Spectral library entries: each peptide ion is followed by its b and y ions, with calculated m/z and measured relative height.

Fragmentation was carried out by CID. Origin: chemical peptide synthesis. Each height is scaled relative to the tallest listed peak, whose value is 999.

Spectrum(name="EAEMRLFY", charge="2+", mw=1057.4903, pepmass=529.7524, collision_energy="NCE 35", mz=np.array([182.081, 201.087, 329.150, 330.130, 365.191, 429.713, 439.215, 442.234, 461.170, 465.231, 598.335, 617.271, 729.375, 730.355, 858.418, 877.424, 929.455]), i=np.array([500, 40, 999, 200, 20, 220, 230, 150, 20, 330, 180, 30, 150, 160, 110, 280, 30]), ion=["y1", "b2", "y2", "b3", "y5++", "y6++", "b7++", "y3", "b4", "y7++", "y4", "b5", "y5", "b6", "y6", "b7", "y7"])

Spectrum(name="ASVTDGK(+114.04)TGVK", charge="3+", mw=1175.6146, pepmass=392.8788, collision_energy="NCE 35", mz=np.array([147.113, 159.076, 202.629, 246.181, 258.145, 303.203, 323.698, 352.208, 359.193, 387.193, 404.250, 409.722, 437.717, 460.246, 466.228, 474.219, 509.780, 515.762, 531.241, 553.296, 703.410, 818.437]), i=np.array([30, 170, 10, 20, 20, 50, 20, 220, 180, 460, 110, 110, 20, 559, 40, 70, 999, 50, 70, 270, 20, 20]), ion=["y1", "b2", "y4++", "y2", "b3", "y3", "y5++", "y6++", "b4", "b7++", "y4", "y7++", "b8++", "y8++", "b9++", "b5", "y9++", "b10++", "b6", "y10++", "y6", "y7"])

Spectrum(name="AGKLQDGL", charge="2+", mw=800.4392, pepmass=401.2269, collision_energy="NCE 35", mz=np.array([129.066, 132.102, 185.626, 189.123, 257.161, 304.150, 307.169, 335.680, 337.198, 365.708, 370.245, 432.209, 498.303, 545.293, 613.330, 670.352, 673.388, 730.409]), i=np.array([151, 151, 38, 132, 94, 886, 19, 189, 75, 38, 358, 170, 999, 189, 151, 283, 207, 170]), ion=["b2", "y1", "b4++", "y2", "b3", "y3", "b6++", "b7++", "y6++", "y7++", "b4", "y4", "b5", "y5", "b6", "b7", "y6", "y7"])

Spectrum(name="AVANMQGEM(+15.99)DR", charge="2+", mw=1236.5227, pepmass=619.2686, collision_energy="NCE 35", mz=np.array([175.119, 242.150, 290.146, 312.126, 356.193, 437.181, 441.676, 487.233, 498.697, 534.216, 566.224, 583.750, 623.245, 672.313, 751.304, 801.356, 882.344, 948.391, 996.387, 1063.418, 1067.424]), i=np.array([20, 50, 70, 40, 80, 210, 230, 250, 210, 999, 110, 50, 90, 20, 719, 40, 300, 40, 240, 40, 290]), ion=["y1", "b3", "y2", "y5++", "b4", "y3", "y7++", "b5", "y8++", "y9++", "y4", "y10++", "y5", "b7", "y6", "b8", "y7", "b9", "y8", "b10", "y9"])

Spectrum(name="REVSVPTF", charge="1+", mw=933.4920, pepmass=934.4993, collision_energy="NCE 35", mz=np.array([267.134, 286.151, 364.187, 385.219, 463.255, 472.251, 571.320, 668.373, 769.420]), i=np.array([10, 50, 400, 80, 50, 500, 999, 30, 689]), ion=["y2", "b2", "y3", "b3", "y4", "b4", "b5", "b6", "b7"])

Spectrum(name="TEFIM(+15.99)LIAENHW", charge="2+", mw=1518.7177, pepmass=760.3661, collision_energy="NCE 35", mz=np.array([231.098, 342.156, 378.166, 456.199, 491.250, 515.245, 571.787, 585.242, 638.285, 645.321, 656.279, 658.321, 709.842, 751.370, 769.363, 864.454, 882.447, 935.491, 1029.482, 1064.533, 1142.566, 1178.576, 1289.635, 1315.635]), i=np.array([40, 70, 110, 130, 50, 10, 30, 350, 170, 280, 999, 170, 50, 360, 200, 440, 220, 170, 280, 120, 110, 60, 140, 30]), ion=["b2", "y2", "b3", "y3", "b4", "y8++", "y9++", "y4", "b5", "y10++", "y5", "b11++", "y11++", "b6", "y6", "b7", "y7", "b8", "y8", "b9", "y9", "b10", "y10", "b11"])